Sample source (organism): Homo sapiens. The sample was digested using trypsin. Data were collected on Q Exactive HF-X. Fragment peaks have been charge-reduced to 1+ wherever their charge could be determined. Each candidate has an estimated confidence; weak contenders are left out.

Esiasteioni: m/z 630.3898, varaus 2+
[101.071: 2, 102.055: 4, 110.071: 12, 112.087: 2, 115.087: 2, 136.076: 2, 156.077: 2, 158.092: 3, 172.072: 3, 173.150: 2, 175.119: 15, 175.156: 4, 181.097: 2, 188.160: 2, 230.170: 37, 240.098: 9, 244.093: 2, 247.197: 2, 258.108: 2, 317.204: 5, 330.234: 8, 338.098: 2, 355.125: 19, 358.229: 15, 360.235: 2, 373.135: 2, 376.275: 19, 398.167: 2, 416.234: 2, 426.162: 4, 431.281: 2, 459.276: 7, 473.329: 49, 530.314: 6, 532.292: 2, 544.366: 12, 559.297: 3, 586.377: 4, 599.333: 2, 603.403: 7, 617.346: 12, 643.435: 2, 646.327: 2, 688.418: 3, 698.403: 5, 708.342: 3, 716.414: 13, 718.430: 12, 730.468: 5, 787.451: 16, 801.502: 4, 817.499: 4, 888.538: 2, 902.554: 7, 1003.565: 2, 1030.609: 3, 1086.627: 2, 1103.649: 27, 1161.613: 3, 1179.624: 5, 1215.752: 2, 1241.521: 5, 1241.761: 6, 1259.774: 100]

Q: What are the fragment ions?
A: imm Q (101.071); intact tag (230.170); a(1) (330.234); b(1) (358.229); y(1) (376.275); a(2) (431.281); b(2) (459.276); y(2) (473.329); b(3) (530.314); y(3) (544.366); b(4)-H2O (599.333); b(4) (617.346); y(4) (643.435); a(5) (688.418); b(5)-H2O (698.403); b(5) (716.414); y(5) (730.468); b(6) (787.451); y(6) (801.502); y(7) (902.554); precursor (1259.774)

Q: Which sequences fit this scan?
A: {"[TMT6plex]-QTASVAPK[TMT6plex]": 0.99}

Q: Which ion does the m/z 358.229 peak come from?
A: The signal at m/z 358.229 corresponds to b(1), namely the first residue (Q), charge 1+.

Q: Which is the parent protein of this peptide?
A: Sodium/iodide cotransporter (SLC5A5, Q92911), residues 570 to 577.